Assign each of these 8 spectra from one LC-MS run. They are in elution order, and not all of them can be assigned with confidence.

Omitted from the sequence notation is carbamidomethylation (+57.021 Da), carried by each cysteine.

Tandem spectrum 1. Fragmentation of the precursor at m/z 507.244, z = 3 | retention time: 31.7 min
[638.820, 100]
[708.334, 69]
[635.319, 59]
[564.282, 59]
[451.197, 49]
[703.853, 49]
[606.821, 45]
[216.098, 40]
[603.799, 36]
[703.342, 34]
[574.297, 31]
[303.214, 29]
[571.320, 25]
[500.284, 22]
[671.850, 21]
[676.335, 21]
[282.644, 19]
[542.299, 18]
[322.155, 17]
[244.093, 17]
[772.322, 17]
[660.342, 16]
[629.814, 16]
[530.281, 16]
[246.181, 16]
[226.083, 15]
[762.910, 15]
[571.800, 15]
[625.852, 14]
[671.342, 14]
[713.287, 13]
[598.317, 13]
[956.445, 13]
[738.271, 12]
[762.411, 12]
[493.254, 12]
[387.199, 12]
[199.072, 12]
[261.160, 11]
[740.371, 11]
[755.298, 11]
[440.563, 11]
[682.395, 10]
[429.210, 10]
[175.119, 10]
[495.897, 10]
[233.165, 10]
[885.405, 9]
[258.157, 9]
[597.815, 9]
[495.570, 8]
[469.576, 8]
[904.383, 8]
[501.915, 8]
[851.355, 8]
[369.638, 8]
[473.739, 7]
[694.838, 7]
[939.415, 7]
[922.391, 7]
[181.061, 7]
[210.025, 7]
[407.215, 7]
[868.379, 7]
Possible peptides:
  NEENRELALEM[Oxidation]R (confidence 99%)
Observed mass: 1518.710 Da
Residues whose order the peaks leave open: N4-E6
Annotated peaks:
| m/z | ion |
|---|---|
| 638.820 | y10++ |
| 635.319 | y5 |
| 564.282 | y4 |
| 451.197 | y3 |
| 606.821 | y10-CH4SO++ |
| 216.098 | a2 |
| 703.342 | y11++ |
| 574.297 | y9++ |
| 571.320 | y5-CH4SO |
| 500.284 | y4-CH4SO |
| 282.644 | y4++ |
| 542.299 | y9-CH4SO++ |
| 322.155 | y2 |
| 244.093 | b2 |
| 772.322 | b6 |
| 629.814 | y10-H2O++ |
| 226.083 | b2-H2O |
| 671.342 | y11-CH4SO++ |
| 956.445 | b8 |
| 387.199 | y3-CH4SO |
| 755.298 | b6-NH3 |
| 175.119 | y1 |
| 885.405 | b7 |
| 258.157 | y2-CH4SO |
| 939.415 | b8-NH3 |
| 868.379 | b7-NH3 |

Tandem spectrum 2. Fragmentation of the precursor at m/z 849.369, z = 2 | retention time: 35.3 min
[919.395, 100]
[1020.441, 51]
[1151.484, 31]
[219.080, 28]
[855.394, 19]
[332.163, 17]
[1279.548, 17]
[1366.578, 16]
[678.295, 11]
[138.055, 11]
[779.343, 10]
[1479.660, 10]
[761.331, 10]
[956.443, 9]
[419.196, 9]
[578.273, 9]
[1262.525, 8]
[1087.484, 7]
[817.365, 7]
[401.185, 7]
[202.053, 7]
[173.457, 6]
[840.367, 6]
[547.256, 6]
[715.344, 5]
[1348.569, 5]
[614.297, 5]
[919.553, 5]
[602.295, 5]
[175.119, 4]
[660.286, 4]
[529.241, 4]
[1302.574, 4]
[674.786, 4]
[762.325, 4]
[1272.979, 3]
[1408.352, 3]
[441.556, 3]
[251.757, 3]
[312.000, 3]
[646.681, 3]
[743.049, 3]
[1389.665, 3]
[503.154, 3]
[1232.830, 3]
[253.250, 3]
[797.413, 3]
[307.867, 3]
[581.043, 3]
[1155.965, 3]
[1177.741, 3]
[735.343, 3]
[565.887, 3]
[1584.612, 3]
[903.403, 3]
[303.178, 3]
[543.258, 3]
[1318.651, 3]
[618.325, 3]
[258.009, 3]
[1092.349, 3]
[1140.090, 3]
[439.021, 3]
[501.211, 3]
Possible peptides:
  AM[Oxidation]LSQMTPEDM[Oxidation]QQR (confidence 99%)
Observed mass: 1696.723 Da
Residues whose order the peaks leave open: A1-M2, P8-D10, M11-Q12
Annotated peaks:
| m/z | ion |
|---|---|
| 919.395 | y7 |
| 1020.441 | y8 |
| 1151.484 | y9 |
| 219.080 | b2 |
| 855.394 | y7-CH4SO |
| 332.163 | b3 |
| 1279.548 | y10 |
| 1366.578 | y11 |
| 678.295 | b6 |
| 779.343 | b7 |
| 1479.660 | y12 |
| 761.331 | b7-H2O |
| 956.443 | y8-CH4SO |
| 419.196 | b4 |
| 578.273 | y4 |
| 1262.525 | y10-NH3 |
| 1087.484 | y9-CH4SO |
| 817.365 | precursor-CH4SO++ |
| 401.185 | b4-H2O |
| 840.367 | precursor-H2O++ |
| 547.256 | b5 |
| 715.344 | b7-CH4SO |
| 1348.569 | y11-H2O |
| 614.297 | b6-CH4SO |
| 175.119 | y1 |
| 660.286 | b6-H2O |
| 529.241 | b5-H2O |
| 1302.574 | y11-CH4SO |
| 674.786 | y11-H2O++ |
| 303.178 | y2 |

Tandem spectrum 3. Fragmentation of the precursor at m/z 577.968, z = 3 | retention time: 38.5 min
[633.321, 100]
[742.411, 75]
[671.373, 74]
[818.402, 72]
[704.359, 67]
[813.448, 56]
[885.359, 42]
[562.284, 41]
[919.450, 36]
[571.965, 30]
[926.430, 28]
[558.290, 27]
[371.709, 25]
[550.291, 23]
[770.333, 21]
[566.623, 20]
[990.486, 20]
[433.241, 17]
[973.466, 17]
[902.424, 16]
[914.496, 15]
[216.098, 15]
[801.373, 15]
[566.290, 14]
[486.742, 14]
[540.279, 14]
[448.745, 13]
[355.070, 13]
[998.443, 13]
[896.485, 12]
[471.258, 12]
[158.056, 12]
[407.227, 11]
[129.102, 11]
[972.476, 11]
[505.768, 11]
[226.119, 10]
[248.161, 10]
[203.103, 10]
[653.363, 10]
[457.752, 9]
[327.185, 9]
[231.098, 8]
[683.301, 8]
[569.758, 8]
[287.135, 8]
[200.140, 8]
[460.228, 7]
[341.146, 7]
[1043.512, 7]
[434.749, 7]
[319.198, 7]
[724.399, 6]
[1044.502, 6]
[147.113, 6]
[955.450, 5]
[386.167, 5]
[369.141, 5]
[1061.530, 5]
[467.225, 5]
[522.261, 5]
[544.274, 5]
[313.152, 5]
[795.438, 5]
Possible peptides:
  KAEAASLAATNAAENATK (confidence 99%)
Observed mass: 1730.882 Da
Residues whose order the peaks leave open: K1-A2, E3-A5
Annotated peaks:
| m/z | ion |
|---|---|
| 633.321 | y6 |
| 742.411 | b8 |
| 671.373 | b7 |
| 818.402 | y8 |
| 704.359 | y7 |
| 813.448 | b9 |
| 562.284 | y5 |
| 919.450 | y9 |
| 571.965 | precursor-H2O+++ |
| 558.290 | b6 |
| 371.709 | b8++ |
| 550.291 | b12++ |
| 990.486 | y10 |
| 433.241 | y4 |
| 973.466 | y10-NH3 |
| 902.424 | y9-NH3 |
| 914.496 | b10 |
| 216.098 | int. TN |
| 801.373 | y8-NH3 |
| 486.742 | y10-H2O++ |
| 540.279 | b6-H2O |
| 448.745 | b10-H2O++ |
| 896.485 | b10-H2O |
| 471.258 | b5 |
| 407.227 | b9++ |
| 129.102 | y1-H2O |
| 972.476 | y10-H2O |
| 505.768 | b11-H2O++ |
| 248.161 | y2 |
| 653.363 | b7-H2O |
| 457.752 | b10++ |
| 327.185 | b7-H2O++ |
| 287.135 | int. ATN |
| 200.140 | b2 |
| 460.228 | y9++ |
| 1043.512 | y11-H2O |
| 319.198 | y3 |
| 724.399 | b8-H2O |
| 1044.502 | y11-NH3 |
| 147.113 | y1 |
| 386.167 | int. NAAE |
| 1061.530 | y11 |
| 522.261 | y11-H2O++ |
| 544.274 | y5-H2O |
| 795.438 | b9-H2O |

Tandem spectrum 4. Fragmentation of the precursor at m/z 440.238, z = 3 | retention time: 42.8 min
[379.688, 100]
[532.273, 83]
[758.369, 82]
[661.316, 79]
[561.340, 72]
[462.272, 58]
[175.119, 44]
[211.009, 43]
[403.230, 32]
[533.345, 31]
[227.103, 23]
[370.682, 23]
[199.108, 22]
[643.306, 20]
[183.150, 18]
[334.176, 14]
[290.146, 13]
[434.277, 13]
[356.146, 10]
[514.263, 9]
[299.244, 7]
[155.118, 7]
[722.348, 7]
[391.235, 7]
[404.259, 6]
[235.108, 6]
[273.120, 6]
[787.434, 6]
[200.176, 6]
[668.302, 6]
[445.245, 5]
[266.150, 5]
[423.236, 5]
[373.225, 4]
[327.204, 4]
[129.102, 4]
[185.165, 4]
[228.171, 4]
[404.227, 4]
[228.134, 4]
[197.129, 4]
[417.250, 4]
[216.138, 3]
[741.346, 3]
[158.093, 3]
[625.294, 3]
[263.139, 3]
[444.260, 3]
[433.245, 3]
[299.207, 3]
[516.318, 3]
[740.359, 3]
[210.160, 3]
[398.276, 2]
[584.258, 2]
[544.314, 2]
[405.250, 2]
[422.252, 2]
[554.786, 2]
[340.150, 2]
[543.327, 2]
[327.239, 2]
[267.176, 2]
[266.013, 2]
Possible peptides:
  KVYAVPEEIDR (confidence 99%)
Observed mass: 1317.692 Da
Residues whose order the peaks leave open: K1-V2
Annotated peaks:
| m/z | ion |
|---|---|
| 379.688 | y6++ |
| 532.273 | y4 |
| 758.369 | y6 |
| 661.316 | y5 |
| 561.340 | b5 |
| 462.272 | b4 |
| 175.119 | y1 |
| 403.230 | y3 |
| 533.345 | a5 |
| 227.103 | int. PE |
| 370.682 | y6-H2O++ |
| 199.108 | int. PE-CO |
| 643.306 | y5-H2O |
| 334.176 | int. VYA |
| 290.146 | y2 |
| 434.277 | a4 |
| 356.146 | int. PEE |
| 514.263 | y4-H2O |
| 391.235 | b3 |
| 235.108 | int. YA |
| 273.120 | y2-NH3 |
| 787.434 | b7 |
| 200.176 | a2 |
| 445.245 | b4-NH3 |
| 373.225 | b3-H2O |
| 228.171 | b2 |
| 197.129 | int. VP |
| 741.346 | y6-NH3 |
| 158.093 | y1-NH3 |
| 263.139 | int. VY |
| 444.260 | b4-H2O |
| 433.245 | int. VYAV |
| 740.359 | y6-H2O |
| 210.160 | b2-H2O |
| 584.258 | int. PEEID |
| 544.314 | b5-NH3 |
| 543.327 | b5-H2O |

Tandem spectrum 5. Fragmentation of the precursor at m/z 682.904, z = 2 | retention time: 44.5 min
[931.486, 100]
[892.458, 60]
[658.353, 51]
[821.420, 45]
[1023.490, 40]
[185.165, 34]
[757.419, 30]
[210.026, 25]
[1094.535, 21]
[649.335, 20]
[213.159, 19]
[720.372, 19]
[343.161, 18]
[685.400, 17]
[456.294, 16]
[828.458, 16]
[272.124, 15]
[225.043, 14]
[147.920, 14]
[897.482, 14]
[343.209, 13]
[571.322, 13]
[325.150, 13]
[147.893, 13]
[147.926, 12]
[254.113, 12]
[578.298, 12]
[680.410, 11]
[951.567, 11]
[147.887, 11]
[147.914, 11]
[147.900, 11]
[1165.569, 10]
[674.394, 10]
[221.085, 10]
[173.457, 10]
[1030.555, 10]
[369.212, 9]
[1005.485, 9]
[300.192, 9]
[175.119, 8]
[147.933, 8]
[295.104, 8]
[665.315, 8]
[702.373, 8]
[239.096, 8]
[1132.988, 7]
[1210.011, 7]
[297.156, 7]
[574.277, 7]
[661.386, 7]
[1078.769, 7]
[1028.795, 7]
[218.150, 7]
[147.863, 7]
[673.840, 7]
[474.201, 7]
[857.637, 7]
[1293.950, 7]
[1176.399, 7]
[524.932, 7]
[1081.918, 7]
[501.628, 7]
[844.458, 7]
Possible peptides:
  VVLRPDGTIPAAR (confidence 90%)
Observed mass: 1363.793 Da
Residues whose order the peaks leave open: V1-R4, P5-D6, G7-I9, P10-A12
Annotated peaks:
| m/z | ion |
|---|---|
| 685.400 | y7 |
| 897.482 | y9 |
| 680.410 | b6 |
| 951.567 | b9 |
| 674.394 | precursor-NH3++ |
| 175.119 | y1 |
Likely co-fragmented peptide: EAAAMATAAAM[Oxidation]AAAK [z=2] - y2 218.150, b3 272.124, b4 343.161, b5 474.201, y6 578.298, y7 649.335, y8 720.372, y9 821.420, y10 892.458, y11 1023.490, y12 1094.535, y13 1165.569

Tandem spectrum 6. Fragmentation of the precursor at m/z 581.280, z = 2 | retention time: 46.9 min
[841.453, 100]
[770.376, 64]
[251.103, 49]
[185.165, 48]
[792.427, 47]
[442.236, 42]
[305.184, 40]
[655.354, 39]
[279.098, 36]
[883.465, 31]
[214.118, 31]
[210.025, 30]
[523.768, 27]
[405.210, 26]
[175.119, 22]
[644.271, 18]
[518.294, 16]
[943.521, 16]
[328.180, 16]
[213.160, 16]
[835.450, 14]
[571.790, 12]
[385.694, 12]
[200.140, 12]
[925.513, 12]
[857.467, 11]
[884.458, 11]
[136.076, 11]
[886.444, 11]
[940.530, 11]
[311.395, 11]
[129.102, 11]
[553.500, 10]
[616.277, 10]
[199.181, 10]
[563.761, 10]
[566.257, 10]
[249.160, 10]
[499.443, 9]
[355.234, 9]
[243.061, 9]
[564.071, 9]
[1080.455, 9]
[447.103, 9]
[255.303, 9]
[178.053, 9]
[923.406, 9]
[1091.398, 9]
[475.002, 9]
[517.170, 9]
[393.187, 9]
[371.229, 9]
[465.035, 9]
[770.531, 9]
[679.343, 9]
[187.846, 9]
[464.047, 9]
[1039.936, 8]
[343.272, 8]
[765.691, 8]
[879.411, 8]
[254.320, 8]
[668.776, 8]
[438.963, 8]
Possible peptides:
  DYLDHITER (confidence 99%)
Observed mass: 1160.545 Da
Residues whose order the peaks leave open: T7-E8
Annotated peaks:
| m/z | ion |
|---|---|
| 770.376 | y6 |
| 251.103 | a2 |
| 442.236 | y7++ |
| 655.354 | y5 |
| 279.098 | b2 |
| 883.465 | y7 |
| 523.768 | y8++ |
| 405.210 | y3 |
| 175.119 | y1 |
| 644.271 | b5 |
| 518.294 | y4 |
| 328.180 | y5++ |
| 385.694 | y6++ |
| 136.076 | Imm-Y |
| 616.277 | a5 |

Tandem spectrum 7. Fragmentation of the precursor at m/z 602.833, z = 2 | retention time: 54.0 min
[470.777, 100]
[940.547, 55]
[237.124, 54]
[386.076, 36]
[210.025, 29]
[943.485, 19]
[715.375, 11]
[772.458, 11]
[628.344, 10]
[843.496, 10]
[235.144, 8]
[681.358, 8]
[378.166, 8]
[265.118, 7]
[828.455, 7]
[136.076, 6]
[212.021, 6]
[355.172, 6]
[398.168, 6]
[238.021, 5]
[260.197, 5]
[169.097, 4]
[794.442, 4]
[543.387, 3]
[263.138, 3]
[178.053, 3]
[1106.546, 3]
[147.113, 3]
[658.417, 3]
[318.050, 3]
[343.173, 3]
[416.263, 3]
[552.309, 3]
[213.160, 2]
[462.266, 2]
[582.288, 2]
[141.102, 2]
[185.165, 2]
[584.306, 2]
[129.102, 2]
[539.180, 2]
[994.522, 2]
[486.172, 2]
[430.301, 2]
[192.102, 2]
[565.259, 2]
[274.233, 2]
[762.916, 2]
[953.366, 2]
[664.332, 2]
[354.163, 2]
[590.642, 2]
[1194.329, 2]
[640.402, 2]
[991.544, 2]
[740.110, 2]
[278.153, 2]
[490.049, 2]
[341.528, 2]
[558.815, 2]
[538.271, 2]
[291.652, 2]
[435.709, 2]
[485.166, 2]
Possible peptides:
  TYPANDLAVIK (confidence 99%)
Observed mass: 1203.651 Da
Residues whose order the peaks leave open: A8-V9
Annotated peaks:
| m/z | ion |
|---|---|
| 470.777 | y9++ |
| 940.547 | y9 |
| 237.124 | a2 |
| 772.458 | y7 |
| 843.496 | y8 |
| 265.118 | b2 |
| 136.076 | Imm-Y |
| 398.168 | int. PAND |
| 260.197 | y2 |
| 169.097 | int. PA |
| 543.387 | y5 |
| 147.113 | y1 |
| 658.417 | y6 |
| 552.309 | y10++ |
| 213.160 | int. VI |
| 462.266 | y9-NH3++ |
| 582.288 | int. PANDLA |
| 141.102 | int. PA-CO |
| 185.165 | int. VI-CO |
| 129.102 | y1-H2O |
| 430.301 | y4 |
| 640.402 | y6-H2O |

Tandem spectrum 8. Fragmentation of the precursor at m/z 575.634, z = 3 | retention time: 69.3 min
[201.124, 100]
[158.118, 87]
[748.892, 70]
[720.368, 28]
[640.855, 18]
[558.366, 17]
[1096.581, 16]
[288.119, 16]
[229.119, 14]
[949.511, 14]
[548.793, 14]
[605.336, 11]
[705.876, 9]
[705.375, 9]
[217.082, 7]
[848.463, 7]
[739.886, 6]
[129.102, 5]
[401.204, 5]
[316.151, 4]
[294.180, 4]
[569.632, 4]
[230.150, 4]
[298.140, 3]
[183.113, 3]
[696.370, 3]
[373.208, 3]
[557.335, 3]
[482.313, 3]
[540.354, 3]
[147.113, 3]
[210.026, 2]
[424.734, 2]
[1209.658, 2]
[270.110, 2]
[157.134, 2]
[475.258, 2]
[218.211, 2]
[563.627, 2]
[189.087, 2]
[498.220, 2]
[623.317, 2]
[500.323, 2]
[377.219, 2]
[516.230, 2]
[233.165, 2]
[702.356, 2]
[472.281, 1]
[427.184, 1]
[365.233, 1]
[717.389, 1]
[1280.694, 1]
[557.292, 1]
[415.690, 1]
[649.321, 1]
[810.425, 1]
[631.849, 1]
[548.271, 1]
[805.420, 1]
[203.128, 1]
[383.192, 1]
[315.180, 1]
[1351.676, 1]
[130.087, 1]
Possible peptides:
  DLSEAIFTKPNNTFK (confidence 65%)
  DISEAIFTKPNNTFK (confidence 35%)
Observed mass: 1723.880 Da
Annotated peaks, assuming the first:
| m/z | ion |
|---|---|
| 201.124 | a2 |
| 748.892 | y13++ |
| 720.368 | y6 |
| 640.855 | y11++ |
| 1096.581 | y9 |
| 288.119 | int. SEA |
| 229.119 | b2 |
| 949.511 | y8 |
| 548.793 | y9++ |
| 605.336 | y10++ |
| 705.876 | y12++ 13C |
| 705.375 | y12++ |
| 217.082 | int. SE |
| 848.463 | y7 |
| 739.886 | y13-H2O++ |
| 129.102 | y1-H2O |
| 401.204 | int. LSEA |
| 316.151 | b3 |
| 294.180 | y2 |
| 569.632 | precursor-H2O+++ |
| 230.150 | int. TK |
| 298.140 | b3-H2O |
| 696.370 | y12-H2O++ |
| 147.113 | y1 |
| 424.734 | y7++ |
| 1209.658 | y10 |
| 270.110 | int. SEA-H2O |
| 475.258 | y8++ |
| 189.087 | int. SE-CO |
| 498.220 | b5-H2O |
| 623.317 | y5 |
| 377.219 | y3-H2O |
| 516.230 | b5 |
| 702.356 | y6-H2O |
| 427.184 | b4-H2O |
| 1280.694 | y11 |
| 631.849 | y11-H2O++ |
| 130.087 | y1-NH3 |

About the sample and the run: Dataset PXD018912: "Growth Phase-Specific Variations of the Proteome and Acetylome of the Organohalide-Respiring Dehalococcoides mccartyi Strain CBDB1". Sampled organism(s): Dehalococcoides mccartyi CBDB1. The study examines how the proteome and the lysine acetylome of the organohalide-respiring bacterium Dehalococcoides mccartyi strain CBDB1 change across growth phases when it grows on 1,2,3-trichlorobenzene. Triplicate cultures were harvested in exponential and stationary phase. A second experiment also covered the inoculum and a control culture without electron acceptor, alongside transcript quantification of reductive dehalogenase genes. Conditions of this sample: strain: CBDB1; material: cells; medium: carbonate-buffered synthetic medium with acetate, hydrogen and 1,2,3-trichlorobenzene. Protease for the digest: trypsin.